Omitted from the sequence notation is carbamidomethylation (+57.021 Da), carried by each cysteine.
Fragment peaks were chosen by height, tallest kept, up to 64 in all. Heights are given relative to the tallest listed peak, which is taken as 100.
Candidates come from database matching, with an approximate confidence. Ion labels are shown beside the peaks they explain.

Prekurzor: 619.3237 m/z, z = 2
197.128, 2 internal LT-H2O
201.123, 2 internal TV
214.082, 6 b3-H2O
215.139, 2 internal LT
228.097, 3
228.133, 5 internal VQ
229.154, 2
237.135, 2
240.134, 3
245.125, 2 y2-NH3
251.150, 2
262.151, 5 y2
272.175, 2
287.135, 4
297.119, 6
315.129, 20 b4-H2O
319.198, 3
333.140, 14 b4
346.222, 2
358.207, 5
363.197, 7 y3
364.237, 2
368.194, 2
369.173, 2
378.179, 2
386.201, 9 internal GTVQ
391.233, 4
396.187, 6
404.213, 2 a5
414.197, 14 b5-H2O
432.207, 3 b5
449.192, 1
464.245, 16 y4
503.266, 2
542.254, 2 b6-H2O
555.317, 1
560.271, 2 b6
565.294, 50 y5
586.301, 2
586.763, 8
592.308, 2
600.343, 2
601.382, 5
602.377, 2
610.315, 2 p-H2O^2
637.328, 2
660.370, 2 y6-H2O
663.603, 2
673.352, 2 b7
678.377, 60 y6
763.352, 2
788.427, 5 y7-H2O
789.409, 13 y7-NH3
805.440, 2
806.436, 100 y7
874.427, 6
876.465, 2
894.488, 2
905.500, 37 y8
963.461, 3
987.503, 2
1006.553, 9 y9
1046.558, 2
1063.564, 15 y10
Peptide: SSGTVQLTTTSR - 0.99
PTMs: none
Theoretical neutral mass: 1236.6310 Da
Precursor error: +1.5 ppm
Bond coverage: 9 of 11
Source protein: PHD finger protein 6 (PHF6, Q8IWS0)
Protein positions: 246-257
Precursor neutral mass: 1236.633 Da

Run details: The sample was prepared from Homo sapiens. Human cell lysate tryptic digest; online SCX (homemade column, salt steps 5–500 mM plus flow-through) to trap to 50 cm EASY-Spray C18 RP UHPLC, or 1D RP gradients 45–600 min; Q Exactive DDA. Sample details: material: cell lysate tryptic digest; method: 1D RP UHPLC-MS/MS, 600 min gradient. Tandem mass spectra were obtained by HCD.